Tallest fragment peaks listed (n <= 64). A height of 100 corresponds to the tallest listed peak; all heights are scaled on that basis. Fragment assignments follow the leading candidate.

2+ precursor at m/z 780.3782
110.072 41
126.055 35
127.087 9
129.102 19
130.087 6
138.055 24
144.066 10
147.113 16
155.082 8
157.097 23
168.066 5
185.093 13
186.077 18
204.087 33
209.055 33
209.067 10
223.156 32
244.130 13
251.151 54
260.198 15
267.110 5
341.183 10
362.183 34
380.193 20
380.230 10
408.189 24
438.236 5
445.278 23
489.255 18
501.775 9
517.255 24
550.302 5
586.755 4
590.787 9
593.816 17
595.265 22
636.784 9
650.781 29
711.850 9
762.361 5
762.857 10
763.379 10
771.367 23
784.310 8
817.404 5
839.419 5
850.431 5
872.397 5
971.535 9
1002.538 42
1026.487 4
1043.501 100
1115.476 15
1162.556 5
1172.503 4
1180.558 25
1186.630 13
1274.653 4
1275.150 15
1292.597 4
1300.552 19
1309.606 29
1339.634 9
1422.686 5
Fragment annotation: y9 at 1043.501, b2 at 251.151, immonium H at 110.072, b3-H2O at 362.183, a2 at 223.156, y11 at 1309.606, b11²⁺ at 650.781, y10 at 1180.558, b4 at 517.255, y4 at 445.278, p-H2O²⁺ at 771.367, b3 at 380.193, y1-H2O at 129.102, b11 at 1300.552, a4 at 489.255, y1 at 147.113, y2 at 260.198, b9 at 1115.476, y12²⁺ at 711.850, y10²⁺ at 590.787, y1-NH3 at 130.087, int. EH at 267.110, y7 at 817.404, y10-H2O at 1162.556, y12 at 1422.686, b7 at 872.397, b10²⁺ at 586.755, y9-NH3 at 1026.487, b10 at 1172.503, y11-NH3 at 1292.597
Likeliest peptide: HLEHPEQ(+0.98)QDGQLK
Probability: 0.85
Also possible: HLEHPEQQ(+0.98)DGQLK (confidence 0.10)
Chemical formula: C66H102N20O24 | Precursor mass error: +2.7 ppm | Cleavages seen: 10 of 12 | From protein: Involucrin (IVL, P07476) | Taxon: Homo sapiens | Residues the ladder does not order: P5-E6, Q8-D9

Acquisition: In terms of species, the sample is from Homo sapiens. The sample was digested using trypsin. How were the ions fragmented? By HCD.